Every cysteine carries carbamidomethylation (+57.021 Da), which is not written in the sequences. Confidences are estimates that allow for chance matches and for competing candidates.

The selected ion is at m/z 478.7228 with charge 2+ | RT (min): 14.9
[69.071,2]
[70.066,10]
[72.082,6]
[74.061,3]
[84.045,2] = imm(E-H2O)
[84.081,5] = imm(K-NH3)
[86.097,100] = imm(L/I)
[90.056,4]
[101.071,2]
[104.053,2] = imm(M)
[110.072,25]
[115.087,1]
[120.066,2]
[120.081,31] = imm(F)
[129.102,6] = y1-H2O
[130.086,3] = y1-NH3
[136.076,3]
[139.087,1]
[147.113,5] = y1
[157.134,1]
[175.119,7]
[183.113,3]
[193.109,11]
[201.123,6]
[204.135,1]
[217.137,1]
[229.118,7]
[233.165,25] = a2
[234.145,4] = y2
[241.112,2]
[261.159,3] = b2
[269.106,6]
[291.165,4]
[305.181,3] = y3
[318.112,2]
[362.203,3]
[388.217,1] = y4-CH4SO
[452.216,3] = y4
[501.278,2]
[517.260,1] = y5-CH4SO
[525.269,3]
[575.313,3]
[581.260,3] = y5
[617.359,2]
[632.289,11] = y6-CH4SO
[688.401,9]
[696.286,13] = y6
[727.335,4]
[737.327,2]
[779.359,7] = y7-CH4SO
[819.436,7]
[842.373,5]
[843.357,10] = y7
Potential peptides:
#1 LFDEM(ox)ASK, high, 85%
#2 LFDEMSSK, very low, 10%
Modified residues: oxidation on M5
Formula: C41H65N9O15S
Monoisotopic mass: 955.4321 Da
Share of listed intensity explained: 61%
Bond coverage: 7 of 7
Source protein: Lipoprotein (MXAN_4900, Q1D2R6)
Residues: 313-320
Species: Myxococcus xanthus

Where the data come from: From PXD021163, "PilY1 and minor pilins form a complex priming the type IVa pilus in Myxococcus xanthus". This sample is of Myxococcus xanthus DK 1622 origin. Experimental condition: strain: DK1622 derivative. Proteolysis was carried out with trypsin. What were the spectra measured on? Q Exactive.